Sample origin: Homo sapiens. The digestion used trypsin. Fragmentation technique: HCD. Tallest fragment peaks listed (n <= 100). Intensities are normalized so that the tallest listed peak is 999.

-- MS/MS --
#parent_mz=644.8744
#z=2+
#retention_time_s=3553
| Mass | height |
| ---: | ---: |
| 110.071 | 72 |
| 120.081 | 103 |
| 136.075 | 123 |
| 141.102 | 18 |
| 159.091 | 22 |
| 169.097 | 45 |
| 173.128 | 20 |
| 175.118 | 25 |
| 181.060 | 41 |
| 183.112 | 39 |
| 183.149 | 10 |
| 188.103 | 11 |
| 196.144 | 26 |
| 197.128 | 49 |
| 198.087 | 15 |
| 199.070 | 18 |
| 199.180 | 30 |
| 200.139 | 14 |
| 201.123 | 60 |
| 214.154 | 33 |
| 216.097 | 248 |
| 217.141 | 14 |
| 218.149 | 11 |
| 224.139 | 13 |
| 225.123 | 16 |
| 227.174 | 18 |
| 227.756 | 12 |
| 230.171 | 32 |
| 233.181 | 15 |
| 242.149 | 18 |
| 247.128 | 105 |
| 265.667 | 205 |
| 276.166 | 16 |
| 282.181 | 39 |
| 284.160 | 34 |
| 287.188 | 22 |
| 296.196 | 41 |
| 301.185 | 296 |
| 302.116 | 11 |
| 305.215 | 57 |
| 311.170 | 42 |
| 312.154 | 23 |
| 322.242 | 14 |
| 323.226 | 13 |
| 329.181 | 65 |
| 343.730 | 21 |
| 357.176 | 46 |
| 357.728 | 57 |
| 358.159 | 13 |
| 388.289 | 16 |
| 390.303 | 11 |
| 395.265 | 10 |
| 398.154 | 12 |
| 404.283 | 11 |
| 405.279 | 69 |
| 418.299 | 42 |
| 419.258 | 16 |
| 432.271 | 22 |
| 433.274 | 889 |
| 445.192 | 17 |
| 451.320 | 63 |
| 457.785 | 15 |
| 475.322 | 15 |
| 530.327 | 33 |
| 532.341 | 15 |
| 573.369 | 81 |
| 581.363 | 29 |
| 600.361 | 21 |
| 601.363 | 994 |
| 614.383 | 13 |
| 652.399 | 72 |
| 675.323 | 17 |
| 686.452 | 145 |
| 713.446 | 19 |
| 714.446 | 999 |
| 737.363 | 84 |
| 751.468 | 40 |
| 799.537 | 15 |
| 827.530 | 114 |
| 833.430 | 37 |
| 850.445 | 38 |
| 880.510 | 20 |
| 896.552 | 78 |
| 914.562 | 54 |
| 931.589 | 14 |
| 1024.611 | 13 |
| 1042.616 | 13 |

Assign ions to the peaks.
y2 247.128, b1 433.274, b2 530.327, b3 601.363, b4 714.446, b5 827.530, b6 914.562, b7 1042.616, y3-H2O 357.176, y3-NH3 358.159, y4-NH3 445.192, b6-H2O 896.552, b7-H2O 1024.611, a1 405.279, a3 573.369, a4 686.452, a5 799.537, int PA-CO 141.102, int PA 169.097, int IS-CO 173.128, int IS-H2O 183.112, int SQ-CO 188.103, int SQ-H2O 198.087, int II-CO 199.180, int IS 201.123, int QL-CO 214.154, int SQ 216.097, int II 227.174, int QL 242.149, int PAI 282.181, int ISQ-H2O 311.170, int ISQ 329.181, int PAII 395.265, cleaved tag 305.215

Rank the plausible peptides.
#1 [TMTpro]-QPAIISQLD (prob. 99%)